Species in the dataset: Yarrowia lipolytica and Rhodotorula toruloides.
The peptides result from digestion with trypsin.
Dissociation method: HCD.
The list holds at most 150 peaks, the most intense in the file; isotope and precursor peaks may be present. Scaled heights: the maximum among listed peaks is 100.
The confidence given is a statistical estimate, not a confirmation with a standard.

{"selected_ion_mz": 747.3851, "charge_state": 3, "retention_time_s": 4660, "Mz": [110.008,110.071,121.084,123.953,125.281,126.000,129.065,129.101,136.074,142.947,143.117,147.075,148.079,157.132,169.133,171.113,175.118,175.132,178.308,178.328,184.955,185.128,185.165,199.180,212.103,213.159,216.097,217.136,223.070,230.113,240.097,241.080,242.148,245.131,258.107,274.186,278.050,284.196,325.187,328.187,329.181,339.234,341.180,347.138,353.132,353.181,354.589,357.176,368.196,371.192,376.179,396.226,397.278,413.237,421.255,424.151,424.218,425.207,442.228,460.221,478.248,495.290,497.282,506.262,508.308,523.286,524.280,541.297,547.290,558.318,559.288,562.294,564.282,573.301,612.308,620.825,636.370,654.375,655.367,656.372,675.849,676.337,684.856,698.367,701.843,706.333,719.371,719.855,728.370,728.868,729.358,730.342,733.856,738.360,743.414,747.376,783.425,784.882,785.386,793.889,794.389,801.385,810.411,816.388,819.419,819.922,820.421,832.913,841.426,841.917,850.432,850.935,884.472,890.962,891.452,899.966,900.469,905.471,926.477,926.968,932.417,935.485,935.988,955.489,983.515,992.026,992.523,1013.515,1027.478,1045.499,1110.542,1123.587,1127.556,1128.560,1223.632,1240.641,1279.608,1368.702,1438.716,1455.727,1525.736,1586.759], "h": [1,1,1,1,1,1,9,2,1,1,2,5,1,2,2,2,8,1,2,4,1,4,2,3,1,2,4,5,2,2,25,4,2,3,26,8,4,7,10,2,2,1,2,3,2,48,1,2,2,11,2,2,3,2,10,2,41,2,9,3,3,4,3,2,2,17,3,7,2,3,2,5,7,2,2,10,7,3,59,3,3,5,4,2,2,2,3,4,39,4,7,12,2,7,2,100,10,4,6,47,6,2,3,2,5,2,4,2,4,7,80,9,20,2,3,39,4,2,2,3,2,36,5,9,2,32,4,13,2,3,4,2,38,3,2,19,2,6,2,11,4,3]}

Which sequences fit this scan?
* EQLAVLMSQLNETQPHFVR (0.99)

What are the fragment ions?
[(175.118, "y_1 +R"), (274.186, "y_2 +V"), (421.255, "y_3 +F"), (558.318, "y_4 +H"), (655.367, "y_5 +P"), (328.187, "y_5^2"), (783.425, "y_6 +Q"), (884.472, "y_7 +T"), (1013.515, "y_8 +E"), (1127.556, "y_9 +N"), (564.282, "y_9^2"), (1240.641, "y_10 +L"), (620.825, "y_10^2"), (1368.702, "y_11 +Q"), (684.856, "y_11^2"), (1455.727, "y_12 +S"), (728.370, "y_12^2"), (1586.759, "y_13 +M"), (793.889, "y_13^2"), (850.432, "y_14^2 +L"), (899.966, "y_15^2 +V"), (935.485, "y_16^2 +A"), (992.026, "y_17^2 +L"), (258.107, "b_2 +EQ"), (371.192, "b_3 +L"), (442.228, "b_4 +A"), (541.297, "b_5 +V"), (654.375, "b_6 +L"), (612.308, "y_10-17^2"), (675.849, "y_11-18^2"), (676.337, "y_11-17^2"), (1438.716, "y_12-17"), (719.371, "y_12-18^2"), (719.855, "y_12-17^2"), (784.882, "y_13-18^2"), (841.426, "y_14-18^2"), (841.917, "y_14-17^2"), (890.962, "y_15-18^2"), (891.452, "y_15-17^2"), (926.477, "y_16-18^2"), (926.968, "y_16-17^2"), (983.515, "y_17-17^2"), (240.097, "b_2-18"), (241.080, "b_2-17"), (353.181, "b_3-18"), (424.218, "b_4-18"), (523.286, "b_5-18"), (636.370, "b_6-18"), (230.113, "a_2"), (143.117, "internal-AV-28"), (157.132, "internal-LA-28"), (171.113, "internal-AV"), (185.128, "internal-LA"), (185.165, "internal-VL-28"), (213.159, "internal-VL"), (216.097, "internal-SQ"), (217.136, "internal-LM-28"), (242.148, "internal-QL"), (245.131, "internal-LM"), (284.196, "internal-LAV"), (329.181, "internal-SQL"), (347.138, "internal-MSQ"), (357.176, "internal-LNE"), (397.278, "internal-LAVL"), (460.221, "internal-LMSQ"), (110.071, "H immonium"), (656.372, "y_5 isotope"), (728.868, "y_12^2 isotope"), (785.386, "y_13-18^2 isotope"), (794.389, "y_13^2 isotope"), (850.935, "y_14^2 isotope"), (900.469, "y_15^2 isotope"), (935.988, "y_16^2 isotope"), (992.523, "y_17^2 isotope"), (1128.560, "y_9 isotope")]

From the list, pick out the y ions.
y1, y2, y3, y4, y5, y6, y7, y8, y9, y10, y11, y12, y13, y14, y15, y16 and y17.